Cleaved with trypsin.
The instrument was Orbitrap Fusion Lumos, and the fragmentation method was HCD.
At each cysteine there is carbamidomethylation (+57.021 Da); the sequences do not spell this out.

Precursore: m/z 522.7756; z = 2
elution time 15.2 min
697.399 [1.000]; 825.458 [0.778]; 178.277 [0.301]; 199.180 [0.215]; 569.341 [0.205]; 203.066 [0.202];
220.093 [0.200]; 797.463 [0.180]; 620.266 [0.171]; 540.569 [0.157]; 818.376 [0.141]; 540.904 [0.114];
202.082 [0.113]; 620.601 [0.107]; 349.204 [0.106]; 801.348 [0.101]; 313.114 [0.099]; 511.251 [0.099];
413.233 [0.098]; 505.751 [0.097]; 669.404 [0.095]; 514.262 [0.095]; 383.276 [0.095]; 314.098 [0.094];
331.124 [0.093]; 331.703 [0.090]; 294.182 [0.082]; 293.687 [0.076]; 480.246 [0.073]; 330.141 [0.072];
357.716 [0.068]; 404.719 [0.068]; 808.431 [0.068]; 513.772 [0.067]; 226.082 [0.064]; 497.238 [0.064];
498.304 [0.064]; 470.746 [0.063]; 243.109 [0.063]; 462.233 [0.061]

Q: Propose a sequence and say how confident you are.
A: LLRDAQQNS
Estimated confidence: 99%

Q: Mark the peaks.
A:
* 199.18 = a2+
* 202.08 = y2-H2O+
* 203.07 = y2-NH3+
* 220.09 = y2+
* 243.11 = internal QN
* 330.14 = y3-H2O+
* 331.12 = y3-NH3+
* 349.20 = b6++
* 383.28 = b3+
* 404.72 = b7-NH3++
* 413.23 = b7++
* 498.30 = b4+
* 513.77 = precursor-H2O++
* 514.26 = precursor-NH3++
* 569.34 = b5+
* 669.40 = a6+
* 697.40 = b6+
* 797.46 = a7+
* 801.35 = y7-NH3+
* 808.43 = b7-NH3+
* 818.38 = y7+
* 825.46 = b7+

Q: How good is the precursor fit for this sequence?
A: Calc. m/z 522.7753, error +0.6 ppm.